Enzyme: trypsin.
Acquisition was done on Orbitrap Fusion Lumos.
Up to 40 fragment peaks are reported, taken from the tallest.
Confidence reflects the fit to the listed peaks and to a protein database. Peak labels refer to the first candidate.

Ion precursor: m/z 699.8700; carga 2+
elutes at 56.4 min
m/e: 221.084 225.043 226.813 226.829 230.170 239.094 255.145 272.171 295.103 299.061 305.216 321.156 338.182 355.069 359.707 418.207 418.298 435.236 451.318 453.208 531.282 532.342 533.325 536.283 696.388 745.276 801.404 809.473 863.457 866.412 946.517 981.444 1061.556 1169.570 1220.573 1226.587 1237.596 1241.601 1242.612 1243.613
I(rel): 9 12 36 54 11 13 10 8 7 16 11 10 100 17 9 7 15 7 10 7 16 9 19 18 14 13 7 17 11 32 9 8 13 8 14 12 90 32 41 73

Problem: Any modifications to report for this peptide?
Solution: Yes, the peptide carries a TMTpro tag on the N-terminus.

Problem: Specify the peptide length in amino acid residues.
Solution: 8 residues in total.

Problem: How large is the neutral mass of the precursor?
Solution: It is 1397.725 Da, since (m/z − 1.00728) × 2 gives that value.

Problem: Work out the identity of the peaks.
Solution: y2 338.182; y3 453.208; y6 866.412; y7 981.444; b1 418.298; b2 533.325; b3 696.388; b4 809.473; b6 1061.556; b6^2+ 531.282; y2-NH3 321.156; tag ion 305.216

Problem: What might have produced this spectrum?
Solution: (+304.21)-IDYLHDYR
Match confidence: 0.99

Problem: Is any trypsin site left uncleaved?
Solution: None.

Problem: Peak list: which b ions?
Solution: b1, b2, b3, b4 and b6.